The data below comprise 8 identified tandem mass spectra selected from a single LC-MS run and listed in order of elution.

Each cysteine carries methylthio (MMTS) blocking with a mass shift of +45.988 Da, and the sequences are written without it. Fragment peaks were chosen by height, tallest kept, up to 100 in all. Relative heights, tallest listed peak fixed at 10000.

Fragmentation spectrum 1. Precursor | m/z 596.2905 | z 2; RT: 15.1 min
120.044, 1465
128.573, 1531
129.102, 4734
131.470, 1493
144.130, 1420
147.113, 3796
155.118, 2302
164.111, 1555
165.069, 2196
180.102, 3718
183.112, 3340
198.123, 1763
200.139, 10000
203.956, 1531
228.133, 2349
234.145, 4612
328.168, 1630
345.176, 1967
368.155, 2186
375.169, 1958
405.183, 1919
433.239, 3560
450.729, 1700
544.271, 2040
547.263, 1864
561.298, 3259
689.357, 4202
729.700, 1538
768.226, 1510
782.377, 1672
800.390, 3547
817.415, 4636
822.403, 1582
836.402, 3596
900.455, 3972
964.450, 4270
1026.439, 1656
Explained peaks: 147.113 = y1 +K, 234.145 = y2 +S, 433.239 = y4 +AQ, 561.298 = y5 +Q, 689.357 = y6 +Q, 817.415 = y7 +Q, 964.450 = y8 +M[Oxidation], 228.133 = b2 +NL, 375.169 = b3 +M[Oxidation], 129.102 = y1-H2O, 544.271 = y5-NH3, 800.390 = y7-NH3, 900.455 = y8-CH4SO, 200.139 = a2
Assignment: NLM[Oxidation]QQQAQSK
Certainty: high, 99%
Modified residues: oxidation on M3 | Precursor neutral mass: 1190.566 Da

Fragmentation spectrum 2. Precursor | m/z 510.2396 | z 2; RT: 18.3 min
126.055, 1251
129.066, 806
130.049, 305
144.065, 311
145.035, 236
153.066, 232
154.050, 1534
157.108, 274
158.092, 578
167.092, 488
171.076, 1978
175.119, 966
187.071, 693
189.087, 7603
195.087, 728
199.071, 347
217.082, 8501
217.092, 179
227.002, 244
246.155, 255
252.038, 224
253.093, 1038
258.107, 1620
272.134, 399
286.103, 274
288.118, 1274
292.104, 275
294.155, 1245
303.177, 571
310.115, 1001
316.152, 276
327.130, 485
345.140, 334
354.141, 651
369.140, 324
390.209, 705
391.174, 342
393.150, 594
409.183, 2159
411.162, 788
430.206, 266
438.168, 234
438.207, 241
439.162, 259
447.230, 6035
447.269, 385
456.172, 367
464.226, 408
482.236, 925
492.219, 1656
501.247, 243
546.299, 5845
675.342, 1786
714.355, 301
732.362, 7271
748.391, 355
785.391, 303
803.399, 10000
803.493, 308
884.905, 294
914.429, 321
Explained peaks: 175.119 = y1 +R, 246.155 = y2 +A, 303.177 = y3 +G, 390.209 = y4 +S, 447.230 = y5 +G, 546.299 = y6 +V, 675.342 = y7 +E, 732.362 = y8 +G, 803.399 = y9 +A, 217.082 = b2 +SE, 288.118 = b3 +A, 345.140 = b4 +G, 157.108 = y1-H2O, 158.092 = y1-NH3, 430.206 = y5-NH3, 714.355 = y8-H2O, 785.391 = y9-H2O, 914.429 = y10-H2O, 199.071 = b2-H2O, 327.130 = b4-H2O, 456.172 = b5-H2O, 189.087 = a2, 129.066 = int(AG), 187.071 = int(GE), 258.107 = int(EAG)
Assignment: SEAGEVGSGAR
Certainty: high, 99%
Modified residues: none | Precursor neutral mass: 1018.465 Da

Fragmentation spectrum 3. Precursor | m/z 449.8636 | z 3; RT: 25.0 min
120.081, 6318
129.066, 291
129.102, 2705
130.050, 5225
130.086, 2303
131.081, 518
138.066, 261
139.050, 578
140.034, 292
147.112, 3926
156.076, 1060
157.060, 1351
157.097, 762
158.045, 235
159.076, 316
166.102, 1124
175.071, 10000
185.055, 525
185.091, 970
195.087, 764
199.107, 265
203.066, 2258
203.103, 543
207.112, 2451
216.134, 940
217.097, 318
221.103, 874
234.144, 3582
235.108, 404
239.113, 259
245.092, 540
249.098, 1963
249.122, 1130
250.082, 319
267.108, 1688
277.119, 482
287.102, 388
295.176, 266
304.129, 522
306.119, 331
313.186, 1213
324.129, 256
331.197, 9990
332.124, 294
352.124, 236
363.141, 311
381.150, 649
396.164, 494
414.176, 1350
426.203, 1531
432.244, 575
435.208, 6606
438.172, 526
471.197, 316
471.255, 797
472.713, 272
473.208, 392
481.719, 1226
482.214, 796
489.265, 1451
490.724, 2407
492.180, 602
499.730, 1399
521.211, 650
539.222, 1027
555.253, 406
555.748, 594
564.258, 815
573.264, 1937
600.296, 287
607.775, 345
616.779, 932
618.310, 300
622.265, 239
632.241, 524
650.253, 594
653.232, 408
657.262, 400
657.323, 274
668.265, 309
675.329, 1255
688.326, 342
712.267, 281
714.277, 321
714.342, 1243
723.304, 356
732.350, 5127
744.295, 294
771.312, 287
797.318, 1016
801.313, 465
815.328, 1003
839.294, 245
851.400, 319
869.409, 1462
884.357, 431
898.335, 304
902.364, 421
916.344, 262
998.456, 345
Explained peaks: 147.112 = y1 +K, 234.144 = y2 +S, 331.197 = y3 +P, 166.102 = y3 2+, 432.244 = y4 +T, 489.265 = y5 +G, 618.310 = y6 +E, 675.329 = y7 +G, 732.350 = y8 +G, 869.409 = y9 +H, 435.208 = y9 2+, 998.456 = y10 +E, 499.730 = y10 2+, 573.264 = y11 2+ +F, 616.779 = y12 2+ +S, 203.066 = b2 +DS, 916.344 = b9, 129.102 = y1-H2O, 130.086 = y1-NH3, 216.134 = y2-H2O, 313.186 = y3-H2O, 157.097 = y3-H2O 2+, 471.255 = y5-H2O, 600.296 = y6-H2O, 657.323 = y7-H2O, 714.342 = y8-H2O, 851.400 = y9-H2O, 426.203 = y9-H2O 2+, 490.724 = y10-H2O 2+, 564.258 = y11-H2O 2+, 607.775 = y12-H2O 2+, 185.055 = b2-H2O, 332.124 = b3-H2O, 712.267 = b7-H2O, 898.335 = b9-H2O, 175.071 = a2, 131.081 = int(GT-CO), 159.076 = int(GT), 185.091 = int(PS), 195.087 = int(HG), 199.107 = int(TP), 207.112 = int(SF-CO), 217.097 = int(SF-H2O), 235.108 = int(SF), 239.113 = int(EH-CO), 249.098 = int(EH-H2O), 249.122 = int(FE-CO), 267.108 = int(EH), 277.119 = int(FE), 306.119 = int(EHG-H2O), 324.129 = int(EHG), 381.150 = int(EHGG), 396.164 = int(FEH-H2O), 414.176 = int(FEH), 471.197 = int(FEHG), 120.081 = imm(F)
Assignment: DSFEHGGEGTPSK
Certainty: high, 99%
Modified residues: none | Precursor neutral mass: 1346.569 Da

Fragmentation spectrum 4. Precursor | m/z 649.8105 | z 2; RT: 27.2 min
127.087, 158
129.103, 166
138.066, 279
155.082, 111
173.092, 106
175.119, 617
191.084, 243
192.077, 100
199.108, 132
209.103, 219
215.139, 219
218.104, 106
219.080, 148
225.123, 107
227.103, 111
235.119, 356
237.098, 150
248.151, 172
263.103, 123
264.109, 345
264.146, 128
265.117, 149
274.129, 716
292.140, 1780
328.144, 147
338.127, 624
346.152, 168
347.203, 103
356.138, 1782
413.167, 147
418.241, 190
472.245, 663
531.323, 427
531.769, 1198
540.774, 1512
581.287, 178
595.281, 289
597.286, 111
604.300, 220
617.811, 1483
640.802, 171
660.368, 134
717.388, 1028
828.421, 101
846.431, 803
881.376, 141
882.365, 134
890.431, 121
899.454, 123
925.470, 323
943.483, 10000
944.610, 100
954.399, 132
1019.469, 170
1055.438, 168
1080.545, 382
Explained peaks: 175.119 = y1 +R, 347.203 = y3 +TA, 418.241 = y4 +A, 531.323 = y5 +L, 660.368 = y6 +E, 717.388 = y7 +G, 846.431 = y8 +E, 943.483 = y9 +P, 472.245 = y9 2+, 1080.545 = y10 +H, 540.774 = y10 2+, 219.080 = b2 +M[Oxidation]A, 356.138 = b3 +H, 881.376 = b8, 828.421 = y8-H2O, 925.470 = y9-H2O, 531.769 = y10-H2O 2+, 155.082 = b2-CH4SO, 292.140 = b3-CH4SO, 338.127 = b3-H2O, 191.084 = a2, 328.144 = a3, 617.811 = precursor-CH4SO 2+, 640.802 = precursor-H2O 2+, 173.092 = int(AT), 199.108 = int(PE-CO), 209.103 = int(AH), 227.103 = int(PE), 235.119 = int(HP), 413.167 = int(PEGE), 597.286 = int(PEGELA)
Assignment: M[Oxidation]AHPEGELATAR
Certainty: high, 99%
Modified residues: oxidation on M1 | Precursor neutral mass: 1297.606 Da

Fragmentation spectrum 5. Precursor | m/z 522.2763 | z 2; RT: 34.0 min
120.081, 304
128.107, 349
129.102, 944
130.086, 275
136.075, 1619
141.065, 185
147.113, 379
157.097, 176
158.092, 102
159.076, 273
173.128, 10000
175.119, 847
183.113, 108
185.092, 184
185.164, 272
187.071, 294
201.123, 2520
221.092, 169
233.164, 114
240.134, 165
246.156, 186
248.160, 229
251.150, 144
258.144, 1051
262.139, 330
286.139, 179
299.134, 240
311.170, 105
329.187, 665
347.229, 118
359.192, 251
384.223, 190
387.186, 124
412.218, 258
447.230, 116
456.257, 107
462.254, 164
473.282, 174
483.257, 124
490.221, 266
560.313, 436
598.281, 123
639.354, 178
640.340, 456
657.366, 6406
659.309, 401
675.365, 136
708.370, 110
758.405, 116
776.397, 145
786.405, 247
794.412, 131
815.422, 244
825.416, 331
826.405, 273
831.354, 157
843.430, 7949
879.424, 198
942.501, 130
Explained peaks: 175.119 = y1 +R, 246.156 = y2 +A, 473.282 = y4 +NI, 560.313 = y5 +S, 657.366 = y6 +P, 329.187 = y6 2+, 786.405 = y7 +E, 843.430 = y8 +G, 942.501 = y9 +V, 201.123 = b2 +TV, 258.144 = b3 +G, 387.186 = b4 +E, 158.092 = y1-NH3, 456.257 = y4-NH3, 639.354 = y6-H2O, 640.340 = y6-NH3, 825.416 = y8-H2O, 826.405 = y8-NH3, 183.113 = b2-H2O, 240.134 = b3-H2O, 173.128 = a2, 359.192 = a4, 129.102 = int(VG-CO), 157.097 = int(VG), 159.076 = int(GE-CO), 185.092 = int(PS), 187.071 = int(GE), 286.139 = int(VGE), 299.134 = int(PSN), 412.218 = int(PSNI), 483.257 = int(PSNIA)
Assignment: TVGEPSNIAR
Certainty: high, 99%
Modified residues: none | Precursor neutral mass: 1042.538 Da

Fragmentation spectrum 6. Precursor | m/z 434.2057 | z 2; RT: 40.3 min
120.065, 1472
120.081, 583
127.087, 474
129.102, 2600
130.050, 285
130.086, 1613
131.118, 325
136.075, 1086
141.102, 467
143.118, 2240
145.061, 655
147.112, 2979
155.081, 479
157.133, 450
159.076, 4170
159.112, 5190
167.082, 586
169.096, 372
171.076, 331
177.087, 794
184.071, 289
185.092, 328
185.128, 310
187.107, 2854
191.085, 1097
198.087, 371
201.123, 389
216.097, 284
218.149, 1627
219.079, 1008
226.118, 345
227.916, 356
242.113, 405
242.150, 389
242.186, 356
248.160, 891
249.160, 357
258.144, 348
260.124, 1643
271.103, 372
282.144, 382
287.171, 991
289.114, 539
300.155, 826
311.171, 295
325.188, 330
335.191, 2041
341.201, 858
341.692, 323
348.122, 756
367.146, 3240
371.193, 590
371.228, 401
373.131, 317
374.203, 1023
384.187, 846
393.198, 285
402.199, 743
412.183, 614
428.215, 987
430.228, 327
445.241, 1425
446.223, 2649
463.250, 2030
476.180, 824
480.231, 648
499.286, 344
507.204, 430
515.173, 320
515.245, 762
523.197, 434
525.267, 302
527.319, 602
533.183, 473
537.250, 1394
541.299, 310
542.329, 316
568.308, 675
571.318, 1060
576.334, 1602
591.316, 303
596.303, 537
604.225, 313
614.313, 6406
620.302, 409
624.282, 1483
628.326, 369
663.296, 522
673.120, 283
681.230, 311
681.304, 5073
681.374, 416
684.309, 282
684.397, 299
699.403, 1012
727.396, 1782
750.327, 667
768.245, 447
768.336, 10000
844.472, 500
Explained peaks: 147.112 = y1 +K, 218.149 = y2 +A, 367.146 = y3 +C, 480.231 = y4 +L, 537.250 = y5 +G, 624.282 = y6 +S, 681.304 = y7 +G, 768.336 = y8 +S, 187.107 = b2 +VS, 129.102 = y1-H2O, 130.086 = y1-NH3, 201.123 = y2-NH3, 663.296 = y7-H2O, 750.327 = y8-H2O, 169.096 = b2-H2O, 226.118 = b3-H2O, 159.112 = a2, 258.144 = int(SGL), 289.114 = int(SGSG)
Assignment: VSGSGLCAK
Certainty: high, 99%
Modified residues: only the fixed ones | Precursor neutral mass: 866.397 Da

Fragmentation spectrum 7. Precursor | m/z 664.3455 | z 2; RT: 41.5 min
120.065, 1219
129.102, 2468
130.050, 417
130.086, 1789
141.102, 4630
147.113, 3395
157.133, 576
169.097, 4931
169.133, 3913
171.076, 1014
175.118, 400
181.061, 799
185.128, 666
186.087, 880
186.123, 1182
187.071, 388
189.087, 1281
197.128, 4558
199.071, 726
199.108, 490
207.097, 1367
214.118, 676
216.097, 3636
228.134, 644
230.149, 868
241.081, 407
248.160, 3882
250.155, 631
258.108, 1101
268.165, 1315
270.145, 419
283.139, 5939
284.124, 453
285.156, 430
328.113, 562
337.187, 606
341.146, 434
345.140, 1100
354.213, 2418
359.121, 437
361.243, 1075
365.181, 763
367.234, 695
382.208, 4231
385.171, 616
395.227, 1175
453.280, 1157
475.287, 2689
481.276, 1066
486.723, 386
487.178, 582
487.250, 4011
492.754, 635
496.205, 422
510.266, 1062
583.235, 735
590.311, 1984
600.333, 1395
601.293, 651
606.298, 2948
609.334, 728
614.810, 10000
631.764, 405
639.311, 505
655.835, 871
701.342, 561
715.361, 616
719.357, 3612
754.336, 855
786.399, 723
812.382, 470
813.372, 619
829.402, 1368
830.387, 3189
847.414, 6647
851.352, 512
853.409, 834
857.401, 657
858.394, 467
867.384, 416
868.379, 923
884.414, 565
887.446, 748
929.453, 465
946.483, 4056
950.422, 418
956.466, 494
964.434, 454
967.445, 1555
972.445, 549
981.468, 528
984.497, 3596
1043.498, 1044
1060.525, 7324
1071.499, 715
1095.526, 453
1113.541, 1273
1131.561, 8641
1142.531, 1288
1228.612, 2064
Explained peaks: 147.113 = y1 +K, 248.160 = y2 +T, 361.243 = y3 +L, 475.287 = y4 +N, 590.311 = y5 +D, 719.357 = y6 +E, 847.414 = y7 +Q, 946.483 = y8 +V, 1060.525 = y9 +N, 1131.561 = y10 +A, 1228.612 = y11 +P, 614.810 = y11 2+, 197.128 = b2 +VP, 268.165 = b3 +A, 382.208 = b4 +N, 481.276 = b5 +V, 609.334 = b6 +Q, 853.409 = b8 +ED, 967.445 = b9 +N, 129.102 = y1-H2O, 130.086 = y1-NH3, 230.149 = y2-H2O, 701.342 = y6-H2O, 829.402 = y7-H2O, 830.387 = y7-NH3, 929.453 = y8-NH3, 1043.498 = y9-NH3, 1113.541 = y10-H2O, 606.298 = y11-NH3 2+, 250.155 = b3-H2O, 365.181 = b4-NH3, 950.422 = b9-NH3, 169.133 = a2, 354.213 = a4, 453.280 = a5, 655.835 = precursor-NH3 2+, 141.102 = int(PA-CO), 169.097 = int(PA), 186.087 = int(AN), 186.123 = int(NV-CO), 214.118 = int(NV), 228.134 = int(VQ), 258.108 = int(QE), 283.139 = int(PAN), 285.156 = int(ANV), 359.121 = int(EDN), 487.178 = int(QEDN), 510.266 = int(PANVQ), 639.311 = int(PANVQE)
Assignment: VPANVQEDNLTK
Certainty: high, 99%
Modified residues: none | Precursor neutral mass: 1326.676 Da

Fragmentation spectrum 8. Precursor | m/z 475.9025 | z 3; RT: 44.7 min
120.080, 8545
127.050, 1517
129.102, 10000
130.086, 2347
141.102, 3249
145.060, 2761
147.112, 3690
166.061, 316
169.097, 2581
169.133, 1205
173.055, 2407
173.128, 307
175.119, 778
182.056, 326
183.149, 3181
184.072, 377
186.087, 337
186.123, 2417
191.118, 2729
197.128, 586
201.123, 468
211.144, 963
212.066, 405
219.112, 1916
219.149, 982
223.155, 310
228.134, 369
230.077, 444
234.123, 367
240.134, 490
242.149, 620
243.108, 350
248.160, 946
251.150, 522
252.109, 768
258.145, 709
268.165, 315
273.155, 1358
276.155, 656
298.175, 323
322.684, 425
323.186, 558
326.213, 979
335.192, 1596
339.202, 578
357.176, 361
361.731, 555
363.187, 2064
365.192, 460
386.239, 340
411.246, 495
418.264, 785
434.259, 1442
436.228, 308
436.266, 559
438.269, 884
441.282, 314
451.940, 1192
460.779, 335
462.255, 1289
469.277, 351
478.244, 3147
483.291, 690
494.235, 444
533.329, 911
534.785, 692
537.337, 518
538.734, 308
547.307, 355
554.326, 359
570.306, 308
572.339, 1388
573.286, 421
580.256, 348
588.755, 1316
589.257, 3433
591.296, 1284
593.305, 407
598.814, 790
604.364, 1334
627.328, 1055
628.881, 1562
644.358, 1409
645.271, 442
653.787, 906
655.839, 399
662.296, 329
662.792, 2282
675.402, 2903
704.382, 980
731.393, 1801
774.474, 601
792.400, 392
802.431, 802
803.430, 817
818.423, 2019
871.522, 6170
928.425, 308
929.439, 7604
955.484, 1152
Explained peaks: 147.112 = y1 +K, 276.155 = y2 +E, 363.187 = y3 +S, 462.255 = y4 +V, 591.296 = y5 +E, 704.382 = y6 +I, 818.423 = y7 +N, 955.484 = y8 +H, 478.244 = y8 2+, 534.785 = y9 2+ +I, 570.306 = y10 2+ +A, 598.814 = y11 2+ +G, 627.328 = y12 2+ +G, 655.839 = y13 2+ +G, 173.055 = b2 +DG, 230.077 = b3 +G, 129.102 = y1-H2O, 130.086 = y1-NH3, 258.145 = y2-H2O, 573.286 = y5-H2O, 212.066 = b3-H2O, 145.060 = a2, 186.087 = int(GGA), 242.149 = int(GAI), 243.108 = int(GGGA), 357.176 = int(NIE), 365.192 = int(IHN), 436.228 = int(AIHN), 494.235 = int(HNIE)
Assignment: DGGGAIHNIEVSEK
Certainty: high, 99%
Modified residues: none | Precursor neutral mass: 1424.686 Da
Apparently also in the isolation window: APLSGKPVAAVVSTK [z=3] - 169.097 = b2, 248.160 = y2, 335.192 = y3, 434.259 = y4, 533.329 = y5, 554.326 = b6, 604.364 = y6, 675.402 = y7, 774.474 = y8, 871.522 = y9

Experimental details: The sample originates from Marchantia polymorpha. Proteolysis: trypsin. Mass spectrometer: Orbitrap Exploris 480. Fragmentation method: HCD.